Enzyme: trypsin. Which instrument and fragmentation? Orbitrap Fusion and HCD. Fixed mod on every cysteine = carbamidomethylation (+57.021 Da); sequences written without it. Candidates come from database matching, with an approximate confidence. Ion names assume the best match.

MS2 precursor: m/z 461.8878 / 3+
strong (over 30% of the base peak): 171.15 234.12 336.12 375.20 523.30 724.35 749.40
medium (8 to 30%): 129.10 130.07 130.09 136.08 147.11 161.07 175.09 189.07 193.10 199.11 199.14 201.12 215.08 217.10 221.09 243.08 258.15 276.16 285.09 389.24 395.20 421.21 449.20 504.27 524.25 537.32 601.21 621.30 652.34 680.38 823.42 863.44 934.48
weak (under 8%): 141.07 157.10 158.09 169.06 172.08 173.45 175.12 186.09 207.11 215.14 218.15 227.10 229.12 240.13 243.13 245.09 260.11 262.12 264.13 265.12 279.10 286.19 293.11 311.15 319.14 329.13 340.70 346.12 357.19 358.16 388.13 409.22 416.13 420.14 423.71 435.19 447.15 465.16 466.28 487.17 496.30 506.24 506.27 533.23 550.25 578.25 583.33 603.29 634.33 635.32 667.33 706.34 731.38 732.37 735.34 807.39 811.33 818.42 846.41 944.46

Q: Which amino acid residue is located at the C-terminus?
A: Lysine, written K.

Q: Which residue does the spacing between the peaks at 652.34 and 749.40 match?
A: The observed gap, 97.06, agrees with the residue mass of proline (P), 97.05.

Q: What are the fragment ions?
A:
y1 +K: 147.11
y3 +YR: 466.28
y4 +G: 523.30
y5 +E: 652.34
y6 +P: 749.40
y6++: 375.20
y7 +N: 863.44
y8 +A: 934.48
b2 +NF: 262.12
b3 +G: 319.14
y1-H2O: 129.10
y1-NH3: 130.09
y2-NH3: 286.19
y4-NH3: 506.27
y5-H2O: 634.33
y5-NH3: 635.32
y6-H2O: 731.38
y6-NH3: 732.37
y7-NH3: 846.41
y7-NH3++: 423.71
b2-NH3: 245.09
a2: 234.12
internal-GMA: 260.11
internal-EGYR: 506.24
internal-PEGYR: 603.29
imm. Y: 136.08

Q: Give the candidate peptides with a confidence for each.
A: NFGMANPEGYRK
Estimated confidence: 99%
Likely also present: VVGYDLEK/2 at m/z 461.75, with b2 199.14, y2 276.16, y3 389.24, y4 504.27, y5 667.33, y6 724.35, y7 823.42